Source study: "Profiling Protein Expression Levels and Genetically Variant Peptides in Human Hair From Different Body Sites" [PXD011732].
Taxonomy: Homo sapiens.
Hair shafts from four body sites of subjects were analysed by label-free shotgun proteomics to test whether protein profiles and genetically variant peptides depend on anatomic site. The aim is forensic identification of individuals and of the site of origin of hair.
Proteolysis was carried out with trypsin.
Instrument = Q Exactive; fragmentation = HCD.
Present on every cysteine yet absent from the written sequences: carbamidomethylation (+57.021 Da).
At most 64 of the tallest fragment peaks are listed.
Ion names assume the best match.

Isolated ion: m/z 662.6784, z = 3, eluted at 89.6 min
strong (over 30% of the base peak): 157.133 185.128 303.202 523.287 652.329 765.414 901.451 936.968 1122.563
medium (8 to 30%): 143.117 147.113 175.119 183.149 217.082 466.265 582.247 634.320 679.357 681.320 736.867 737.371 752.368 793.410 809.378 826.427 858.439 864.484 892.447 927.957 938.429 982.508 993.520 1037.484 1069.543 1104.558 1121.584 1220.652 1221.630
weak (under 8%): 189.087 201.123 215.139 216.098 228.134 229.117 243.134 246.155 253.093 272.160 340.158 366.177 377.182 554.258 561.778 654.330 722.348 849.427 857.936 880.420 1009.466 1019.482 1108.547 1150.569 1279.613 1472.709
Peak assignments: y1+ (147.113); a2+ (157.133); b2+ (185.128); SE-CO internal (189.087); LD-CO internal (201.123); EL-CO internal (215.139); SE internal (217.082); VQ internal (228.134); LD internal (229.117); EL internal (243.134); DH internal (253.093); b3+ (272.160); y2+ (303.202); LDH internal (366.177); GYK[+27.9949] internal (377.182); y3+ (466.265); y4+ (523.287); b10++ (561.778); y5-H2O+ (634.320); y5+ (652.329); y11++ (679.357); y12++ (736.867); y12++ 13C (737.371); b14-NH3++ (752.368); y6+ (765.414); y13++ (793.410); y14-NH3++ (849.427); y14++ (857.936); y14++ 13C (858.439); y7+ (864.484); y15-H2O++ (892.447); y15++ (901.451); y16-H2O++ (927.957); y16++ (936.968); y8+ (993.520); y9-NH3+ (1104.558); y9+ (1121.584); y10+ (1220.652)
Candidate: LASELDHVQEVLEGYK[+27.9949]K - probable
Modified residues: formylation on K16
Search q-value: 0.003
Order not shown by the fragments: none